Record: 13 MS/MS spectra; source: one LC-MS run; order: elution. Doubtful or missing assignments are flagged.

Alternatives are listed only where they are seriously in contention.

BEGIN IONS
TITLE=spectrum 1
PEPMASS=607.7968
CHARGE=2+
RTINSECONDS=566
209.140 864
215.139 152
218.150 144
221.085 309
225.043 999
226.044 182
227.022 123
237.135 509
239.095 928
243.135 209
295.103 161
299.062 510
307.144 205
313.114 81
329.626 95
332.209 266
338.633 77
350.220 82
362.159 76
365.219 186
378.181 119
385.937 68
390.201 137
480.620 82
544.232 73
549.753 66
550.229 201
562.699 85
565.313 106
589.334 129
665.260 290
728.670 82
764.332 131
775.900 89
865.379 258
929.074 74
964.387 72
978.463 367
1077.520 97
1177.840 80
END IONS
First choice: HVITVN(deam)GDAC(cam)K (99%)
Calculated monoisotopic mass: 1213.5761 Da; Precursor mass error: +2.4 ppm; Intensity explained: 39%
Annotation: 209.140 -> a_2, 237.135 -> b_2, 307.144 -> y_2, 332.209 -> b_3-H2O, 350.220 -> b_3, 378.181 -> y_3, 550.229 -> y_5, 665.260 -> y_6, 764.332 -> y_7, 865.379 -> y_8, 978.463 -> y_9, 1077.520 -> y_10

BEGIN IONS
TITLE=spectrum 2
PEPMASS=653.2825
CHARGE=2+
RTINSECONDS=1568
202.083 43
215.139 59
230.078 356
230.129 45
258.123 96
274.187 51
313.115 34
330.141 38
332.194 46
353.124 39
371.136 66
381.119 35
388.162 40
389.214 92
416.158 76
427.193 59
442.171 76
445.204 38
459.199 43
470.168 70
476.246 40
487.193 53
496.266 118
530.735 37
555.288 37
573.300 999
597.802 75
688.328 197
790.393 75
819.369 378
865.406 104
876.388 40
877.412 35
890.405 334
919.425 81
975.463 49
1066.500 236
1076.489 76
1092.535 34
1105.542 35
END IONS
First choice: NN(deam)WAMDPSGGQK (75%); or N(deam)NWAMDPSGGQK (20%)
Annotation (top candidate): 202.083 -> a_2, 230.078 -> b_2, 230.129 -> int WA-CO, 258.123 -> int WA, 330.141 -> int SGGQ, 332.194 -> y_3, 388.162 -> a_3, 389.214 -> y_4, 416.158 -> b_3, 427.193 -> int PSGGQ, 459.199 -> a_4, 470.168 -> b_4-NH3, 476.246 -> y_5, 487.193 -> b_4, 555.288 -> y_6-H2O, 573.300 -> y_6, 688.328 -> y_7, 819.369 -> y_8, 890.405 -> y_9, 1076.489 -> y_10

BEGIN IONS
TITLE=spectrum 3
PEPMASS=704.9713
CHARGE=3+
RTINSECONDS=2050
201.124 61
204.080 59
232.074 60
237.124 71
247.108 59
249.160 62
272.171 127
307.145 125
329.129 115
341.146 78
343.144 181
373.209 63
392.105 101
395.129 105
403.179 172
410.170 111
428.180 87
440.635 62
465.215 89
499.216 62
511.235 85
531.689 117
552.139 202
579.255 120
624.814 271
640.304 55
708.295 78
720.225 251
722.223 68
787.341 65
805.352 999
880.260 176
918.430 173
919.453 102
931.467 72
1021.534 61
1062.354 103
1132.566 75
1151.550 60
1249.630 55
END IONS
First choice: C(cam)AC(cam)C(cam)PAC(cam)VTLLPENSAC(cam)K isolated at M+2 (99%)
Calculated monoisotopic mass: 2109.8774 Da; Intensity explained: 65%
Annotation: 201.124 -> int VT, 204.080 -> a_2, 232.074 -> b_2, 307.145 -> y_2, 329.129 -> int C(cam)PA, 341.146 -> int PEN, 392.105 -> b_3, 403.179 -> y_7^2, 428.180 -> int PENS, 465.215 -> y_4, 499.216 -> int PENSA, 552.139 -> b_4, 579.255 -> y_5, 708.295 -> y_6, 720.225 -> b_6, 787.341 -> y_7-H2O, 805.352 -> y_7, 880.260 -> b_7, 918.430 -> y_8, 1062.354 -> b_9-H2O, 1132.566 -> y_10

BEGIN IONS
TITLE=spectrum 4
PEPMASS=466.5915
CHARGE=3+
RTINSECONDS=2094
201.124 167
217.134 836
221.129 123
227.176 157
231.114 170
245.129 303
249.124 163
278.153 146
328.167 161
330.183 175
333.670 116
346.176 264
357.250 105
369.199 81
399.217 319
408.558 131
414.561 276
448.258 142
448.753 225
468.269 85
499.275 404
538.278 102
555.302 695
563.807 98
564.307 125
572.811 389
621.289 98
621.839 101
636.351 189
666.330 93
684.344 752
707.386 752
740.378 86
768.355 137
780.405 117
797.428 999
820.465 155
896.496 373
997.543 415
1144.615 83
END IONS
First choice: GVPFTVLESVH(cam)R (75%)
Annotation: 201.124 -> int TV, 217.134 -> int PF-CO, 221.129 -> int FT-CO, 231.114 -> int FT-H2O, 245.129 -> int PF, 249.124 -> int FT, 278.153 -> y_4^2, 328.167 -> int PFT-H2O, 333.670 -> y_5-H2O^2, 346.176 -> int PFT, 369.199 -> y_2, 399.217 -> y_6^2, 414.561 -> y_10^3, 448.753 -> y_7^2, 468.269 -> y_3, 499.275 -> y_8^2, 538.278 -> y_4-NH3, 555.302 -> y_4, 563.807 -> y_9-H2O^2, 564.307 -> y_9-H2O^2+i, 572.811 -> y_9^2, 666.330 -> y_5-H2O, 684.344 -> y_5, 780.405 -> y_6-NH3, 797.428 -> y_6, 896.496 -> y_7, 997.543 -> y_8, 1144.615 -> y_9

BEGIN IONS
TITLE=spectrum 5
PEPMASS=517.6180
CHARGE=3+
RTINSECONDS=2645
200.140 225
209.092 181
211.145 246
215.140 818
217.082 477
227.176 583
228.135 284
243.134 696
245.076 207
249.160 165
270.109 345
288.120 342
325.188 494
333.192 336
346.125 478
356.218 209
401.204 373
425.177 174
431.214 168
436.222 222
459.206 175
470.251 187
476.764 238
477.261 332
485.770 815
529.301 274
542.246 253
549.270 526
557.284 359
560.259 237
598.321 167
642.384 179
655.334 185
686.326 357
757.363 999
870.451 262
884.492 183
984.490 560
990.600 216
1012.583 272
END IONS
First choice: LLEPINIAESHWK isolated at M+1 (90%)
Calculated monoisotopic mass: 1548.8300 Da; Intensity explained: 40%
Annotation: 227.176 -> b_2, 270.109 -> int AES-H2O, 288.120 -> int AES, 325.188 -> int PIN, 333.192 -> y_2, 356.218 -> b_3, 401.204 -> int IAES, 425.177 -> int AESH, 470.251 -> y_3, 557.284 -> y_4, 686.326 -> y_5, 757.363 -> y_6, 870.451 -> y_7, 984.490 -> y_8

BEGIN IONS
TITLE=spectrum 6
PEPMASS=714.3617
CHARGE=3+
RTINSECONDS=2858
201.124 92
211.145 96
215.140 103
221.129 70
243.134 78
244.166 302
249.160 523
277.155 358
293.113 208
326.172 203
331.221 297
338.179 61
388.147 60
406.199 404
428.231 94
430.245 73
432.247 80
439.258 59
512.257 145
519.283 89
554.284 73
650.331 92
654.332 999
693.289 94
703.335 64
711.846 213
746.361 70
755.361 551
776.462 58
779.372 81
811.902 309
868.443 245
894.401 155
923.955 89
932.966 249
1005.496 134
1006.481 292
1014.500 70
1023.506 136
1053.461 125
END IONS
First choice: MGDYNERPVIFALSNPTSK isolated at M+2 (55%)
Annotation: 432.247 -> y_4

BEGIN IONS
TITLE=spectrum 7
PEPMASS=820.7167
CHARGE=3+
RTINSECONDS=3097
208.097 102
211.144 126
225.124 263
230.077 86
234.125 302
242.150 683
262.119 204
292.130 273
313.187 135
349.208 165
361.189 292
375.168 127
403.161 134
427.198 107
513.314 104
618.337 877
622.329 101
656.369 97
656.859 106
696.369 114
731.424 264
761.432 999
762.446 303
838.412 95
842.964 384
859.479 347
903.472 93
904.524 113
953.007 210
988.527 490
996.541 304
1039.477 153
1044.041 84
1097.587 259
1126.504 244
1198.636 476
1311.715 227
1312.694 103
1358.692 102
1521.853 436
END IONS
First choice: NFVWNTPASQWSSNSEC(cam)ITTK isolated at M+3 (90%)
Calculated monoisotopic mass: 2456.1067 Da; Intensity explained: 15%
Annotation: 234.125 -> a_2, 262.119 -> b_2, 349.208 -> y_3, 361.189 -> b_3, 622.329 -> y_5, 838.412 -> y_7, 1039.477 -> y_9, 1126.504 -> y_10

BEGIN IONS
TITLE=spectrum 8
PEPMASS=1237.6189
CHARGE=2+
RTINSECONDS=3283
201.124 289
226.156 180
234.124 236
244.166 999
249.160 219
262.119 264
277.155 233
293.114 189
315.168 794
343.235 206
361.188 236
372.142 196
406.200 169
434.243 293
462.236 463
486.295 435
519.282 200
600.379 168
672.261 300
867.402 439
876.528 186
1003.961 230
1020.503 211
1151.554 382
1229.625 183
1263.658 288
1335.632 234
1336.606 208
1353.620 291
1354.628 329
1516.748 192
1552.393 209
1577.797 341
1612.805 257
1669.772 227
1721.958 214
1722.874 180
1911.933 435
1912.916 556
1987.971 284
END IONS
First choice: SINFVGNYWQSNADLYEKVPK isolated at M+2 (98%)
Calculated monoisotopic mass: 2471.2121 Da; Intensity explained: 44%
Annotation: 201.124 -> b_2, 226.156 -> y_2-H2O, 244.166 -> y_2, 315.168 -> b_3, 343.235 -> y_3, 361.188 -> int NFV, 406.200 -> int LYE, 434.243 -> a_4, 462.236 -> b_4, 600.379 -> y_5, 876.528 -> y_7, 1263.658 -> y_11, 1577.797 -> y_13, 1722.874 -> y_14-H2O, 1911.933 -> y_16

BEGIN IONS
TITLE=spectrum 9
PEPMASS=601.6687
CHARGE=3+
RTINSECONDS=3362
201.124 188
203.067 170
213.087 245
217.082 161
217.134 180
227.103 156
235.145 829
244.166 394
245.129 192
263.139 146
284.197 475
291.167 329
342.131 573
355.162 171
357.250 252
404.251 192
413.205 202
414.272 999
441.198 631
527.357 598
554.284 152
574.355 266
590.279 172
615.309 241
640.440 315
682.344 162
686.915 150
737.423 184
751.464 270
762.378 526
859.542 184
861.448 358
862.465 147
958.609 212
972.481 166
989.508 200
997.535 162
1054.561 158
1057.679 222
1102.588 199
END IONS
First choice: SDVESEVVVK(cam)IFLGPK (40%)
Annotation: 203.067 -> b_2, 244.166 -> y_2, 414.272 -> y_4, 686.915 -> y_12^2, 859.542 -> y_7, 958.609 -> y_8, 1057.679 -> y_9

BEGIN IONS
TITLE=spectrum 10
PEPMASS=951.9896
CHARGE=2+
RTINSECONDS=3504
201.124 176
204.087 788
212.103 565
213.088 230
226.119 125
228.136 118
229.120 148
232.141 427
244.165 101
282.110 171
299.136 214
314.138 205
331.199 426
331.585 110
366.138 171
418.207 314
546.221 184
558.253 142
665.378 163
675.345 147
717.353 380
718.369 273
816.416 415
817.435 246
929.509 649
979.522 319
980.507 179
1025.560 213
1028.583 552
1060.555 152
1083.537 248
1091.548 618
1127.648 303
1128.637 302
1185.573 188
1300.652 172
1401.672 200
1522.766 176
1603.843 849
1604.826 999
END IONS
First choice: NPSPDTYVVLVAIDADGR isolated at M+1 (99%)
Calculated monoisotopic mass: 1900.9531 Da; Intensity explained: 41%
Annotation: 212.103 -> b_2, 232.141 -> y_2, 282.110 -> b_3-NH3, 299.136 -> b_3, 314.138 -> int PDT, 418.207 -> y_4, 717.353 -> y_7, 816.416 -> y_8, 929.509 -> y_9, 1028.583 -> y_10, 1127.648 -> y_11, 1603.843 -> y_15

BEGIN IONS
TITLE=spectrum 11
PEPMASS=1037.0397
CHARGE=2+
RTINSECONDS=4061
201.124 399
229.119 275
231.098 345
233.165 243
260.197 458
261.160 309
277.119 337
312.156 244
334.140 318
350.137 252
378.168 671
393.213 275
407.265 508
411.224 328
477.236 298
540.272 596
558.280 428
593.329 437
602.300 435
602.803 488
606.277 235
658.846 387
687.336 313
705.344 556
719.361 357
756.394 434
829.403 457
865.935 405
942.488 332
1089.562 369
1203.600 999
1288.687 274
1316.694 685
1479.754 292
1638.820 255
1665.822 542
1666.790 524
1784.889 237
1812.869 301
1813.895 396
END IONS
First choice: LLDDRTDLFNIYGEFIK isolated at M+1 (99%)
Calculated monoisotopic mass: 2071.0626 Da; Intensity explained: 65%
Annotation: 201.124 -> int LD-CO, 229.119 -> int LD, 233.165 -> int LF-CO, 260.197 -> y_2, 261.160 -> int LF, 277.119 -> int EF, 334.140 -> int GEF, 350.137 -> int YGE, 407.265 -> y_3, 477.236 -> int TDLF, 593.329 -> y_5, 602.300 -> b_10^2, 602.803 -> b_10^2+i, 658.846 -> b_11^2, 756.394 -> y_6, 829.403 -> b_7, 865.935 -> y_14^2, 942.488 -> b_8, 1089.562 -> b_9, 1203.600 -> b_10, 1288.687 -> a_11, 1316.694 -> b_11, 1479.754 -> b_12, 1665.822 -> b_14, 1784.889 -> a_15, 1812.869 -> b_15

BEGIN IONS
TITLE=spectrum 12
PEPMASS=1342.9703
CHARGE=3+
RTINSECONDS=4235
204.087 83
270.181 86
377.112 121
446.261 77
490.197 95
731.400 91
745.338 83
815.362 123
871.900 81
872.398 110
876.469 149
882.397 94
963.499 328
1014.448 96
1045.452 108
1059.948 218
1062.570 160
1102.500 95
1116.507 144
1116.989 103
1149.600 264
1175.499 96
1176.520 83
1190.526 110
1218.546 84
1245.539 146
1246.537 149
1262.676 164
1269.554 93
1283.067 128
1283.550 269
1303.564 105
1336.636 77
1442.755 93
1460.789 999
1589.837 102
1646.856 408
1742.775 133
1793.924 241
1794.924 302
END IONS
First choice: TDDKGVEHYEAGPETISC(cam)EIFGEPTLSVSSTLEDALK isolated at M+2 (90%)
Calculated monoisotopic mass: 4023.8783 Da; Intensity explained: 80%
Annotation: 377.112 -> int SC(cam)E, 446.261 -> y_4, 490.197 -> int ISC(cam)E, 745.338 -> b_7, 815.362 -> b_15^2, 871.900 -> b_16^2, 872.398 -> b_16^2+i, 876.469 -> y_8, 882.397 -> b_8, 963.499 -> y_9, 1045.452 -> b_9, 1059.948 -> b_19^2, 1062.570 -> y_10, 1116.507 -> b_20^2, 1149.600 -> y_11, 1218.546 -> b_22^2, 1245.539 -> b_11, 1246.537 -> b_11+i, 1262.676 -> y_12, 1283.067 -> b_23^2, 1336.636 -> precursor-NH3^3, 1442.755 -> y_14-H2O, 1460.789 -> y_14, 1589.837 -> y_15, 1646.856 -> y_16, 1742.775 -> b_16, 1793.924 -> y_17, 1794.924 -> y_17+i

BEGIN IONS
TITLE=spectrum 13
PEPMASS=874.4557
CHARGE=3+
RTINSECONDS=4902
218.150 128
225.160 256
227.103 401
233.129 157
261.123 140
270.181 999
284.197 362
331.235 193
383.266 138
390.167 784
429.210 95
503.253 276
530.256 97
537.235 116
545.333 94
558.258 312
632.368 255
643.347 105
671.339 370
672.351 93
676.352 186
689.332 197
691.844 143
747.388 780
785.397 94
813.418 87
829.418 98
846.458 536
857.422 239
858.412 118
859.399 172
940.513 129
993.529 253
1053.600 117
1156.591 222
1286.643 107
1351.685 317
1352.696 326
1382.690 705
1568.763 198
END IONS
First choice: GIVLPAPYEIWPEYFVN(deam)SDVLAK (99%)
Calculated monoisotopic mass: 2620.3465 Da; Precursor mass error: -0.5 ppm; Intensity explained: 77%
Annotation: 218.150 -> y_2, 227.103 -> int PE, 233.129 -> int PY-CO, 261.123 -> int PY, 270.181 -> b_3, 284.197 -> int VLA, 331.235 -> y_3, 383.266 -> b_4, 390.167 -> int PYE, 503.253 -> int PYEI, 537.235 -> int PEYF, 545.333 -> y_5, 558.258 -> int PAPYE, 632.368 -> y_6, 671.339 -> int PAPYEI, 689.332 -> int PYEIW, 691.844 -> y_12^2, 747.388 -> y_7, 846.458 -> y_8, 940.513 -> b_9, 993.529 -> y_9, 1053.600 -> b_10, 1156.591 -> y_10, 1382.690 -> y_12, 1568.763 -> y_13

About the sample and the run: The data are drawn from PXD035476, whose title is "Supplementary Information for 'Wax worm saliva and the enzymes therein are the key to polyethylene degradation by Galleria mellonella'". The analysed material came from Galleria mellonella. The study asks whether wax worm (Galleria mellonella larva) saliva and its enzymes oxidize and depolymerize polyethylene. Saliva proteins were profiled by shotgun proteomics, and fractions from size exclusion and ion exchange chromatography were analysed to narrow down candidate oxidases. Recorded for this sample: material: saliva; time: larva; medium: beeswax. Digested with trypsin. Acquired on Q Exactive HF.